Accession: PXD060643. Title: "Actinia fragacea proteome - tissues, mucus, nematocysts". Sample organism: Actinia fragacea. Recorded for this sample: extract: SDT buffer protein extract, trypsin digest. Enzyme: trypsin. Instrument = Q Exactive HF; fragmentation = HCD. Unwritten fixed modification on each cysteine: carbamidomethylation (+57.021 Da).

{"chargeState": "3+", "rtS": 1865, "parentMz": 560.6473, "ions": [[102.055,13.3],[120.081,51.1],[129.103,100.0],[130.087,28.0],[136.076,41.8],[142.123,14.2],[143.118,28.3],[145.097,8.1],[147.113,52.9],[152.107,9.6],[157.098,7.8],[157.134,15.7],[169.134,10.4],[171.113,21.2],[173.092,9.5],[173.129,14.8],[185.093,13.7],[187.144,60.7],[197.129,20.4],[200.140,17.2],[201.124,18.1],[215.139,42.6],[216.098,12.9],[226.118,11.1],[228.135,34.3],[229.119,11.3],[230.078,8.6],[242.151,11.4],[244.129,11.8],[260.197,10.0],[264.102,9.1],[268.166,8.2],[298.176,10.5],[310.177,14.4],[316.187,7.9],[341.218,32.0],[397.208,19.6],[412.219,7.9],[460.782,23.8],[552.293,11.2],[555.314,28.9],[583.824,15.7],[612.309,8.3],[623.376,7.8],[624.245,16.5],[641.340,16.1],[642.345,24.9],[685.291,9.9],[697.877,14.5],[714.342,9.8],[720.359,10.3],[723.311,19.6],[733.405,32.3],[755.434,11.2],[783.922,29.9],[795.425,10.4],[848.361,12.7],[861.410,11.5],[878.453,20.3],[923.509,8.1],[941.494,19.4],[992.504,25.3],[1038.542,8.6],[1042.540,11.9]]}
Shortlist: {"LTAIDKDKGDLISYK": "firm, 99%"}
Modifications: none; Formula: C75H126N18O25; Share of listed intensity explained: 43%; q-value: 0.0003; From protein: Protocadherin-like protein (LOC116305706, A0A6P8J133); Order not shown by the fragments: G9-D10
Peak labels: {"129.103": "y1-18", "187.144": "a2", "147.113": "y1", "215.139": "b2", "136.076": "Y immonium", "733.405": "y13^2+", "783.922": "y14^2+", "130.087": "y1-17", "197.129": "b2-18", "397.208": "y3", "641.340": "y11^2+", "583.824": "y10^2+", "697.877": "y12^2+", "310.177": "y2", "795.425": "y7", "1038.542": "y9", "268.166": "b3-18", "923.509": "y8", "623.376": "y5"}